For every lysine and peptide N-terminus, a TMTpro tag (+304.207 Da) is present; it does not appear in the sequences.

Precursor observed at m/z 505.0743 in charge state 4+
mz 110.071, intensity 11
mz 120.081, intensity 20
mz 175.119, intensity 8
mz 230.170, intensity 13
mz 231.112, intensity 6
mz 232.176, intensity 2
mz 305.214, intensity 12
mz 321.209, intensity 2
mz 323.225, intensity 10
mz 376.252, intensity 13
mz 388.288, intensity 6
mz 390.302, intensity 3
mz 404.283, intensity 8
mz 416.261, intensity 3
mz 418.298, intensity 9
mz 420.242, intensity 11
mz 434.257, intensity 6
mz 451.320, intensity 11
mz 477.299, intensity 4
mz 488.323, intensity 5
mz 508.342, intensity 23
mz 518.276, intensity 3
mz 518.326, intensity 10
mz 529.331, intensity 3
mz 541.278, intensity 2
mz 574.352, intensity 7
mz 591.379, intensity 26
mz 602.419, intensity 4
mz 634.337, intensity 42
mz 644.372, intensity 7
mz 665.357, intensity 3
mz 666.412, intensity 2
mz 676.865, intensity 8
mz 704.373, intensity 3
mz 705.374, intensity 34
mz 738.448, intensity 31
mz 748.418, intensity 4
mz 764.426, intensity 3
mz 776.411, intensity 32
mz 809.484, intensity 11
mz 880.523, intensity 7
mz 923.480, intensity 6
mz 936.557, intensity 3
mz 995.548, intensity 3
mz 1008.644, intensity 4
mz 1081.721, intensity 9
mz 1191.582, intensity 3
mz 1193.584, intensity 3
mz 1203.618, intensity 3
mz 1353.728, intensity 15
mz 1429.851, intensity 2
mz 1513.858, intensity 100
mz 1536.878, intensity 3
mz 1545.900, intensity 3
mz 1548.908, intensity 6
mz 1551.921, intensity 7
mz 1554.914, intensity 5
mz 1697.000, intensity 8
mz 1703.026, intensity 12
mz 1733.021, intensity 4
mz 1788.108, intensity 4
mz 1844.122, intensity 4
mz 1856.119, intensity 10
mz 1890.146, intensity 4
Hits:
- ITFNRPTKK, probability 90%
Molecular formula: C74[13C]21H160N18[15N]6O22; Calculated monoisotopic mass: 2016.2666 Da; Intensity explained: 11%; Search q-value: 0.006; Neutral mass: 2016.268 Da; Residues whose order the peaks leave open: T2-F3, N4-R5, P6-K8
Ion assignments:
120.08  F immonium
305.21  cleaved tag
451.32  y1
1081.72  y4
418.30  b1
936.56  b5
390.30  a1
666.41  b3

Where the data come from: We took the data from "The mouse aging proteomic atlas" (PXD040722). The sample was prepared from Mus musculus. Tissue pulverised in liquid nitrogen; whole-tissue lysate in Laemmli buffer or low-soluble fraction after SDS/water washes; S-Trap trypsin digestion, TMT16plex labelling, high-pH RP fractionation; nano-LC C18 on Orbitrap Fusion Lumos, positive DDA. Sample conditions: strain: C57BL/6J; genotype: wild type; mixed in run: ages 6, 15, 24 and 30 months. Proteins were subjected to digestion with trypsin. The peptides were measured on Orbitrap Fusion Lumos.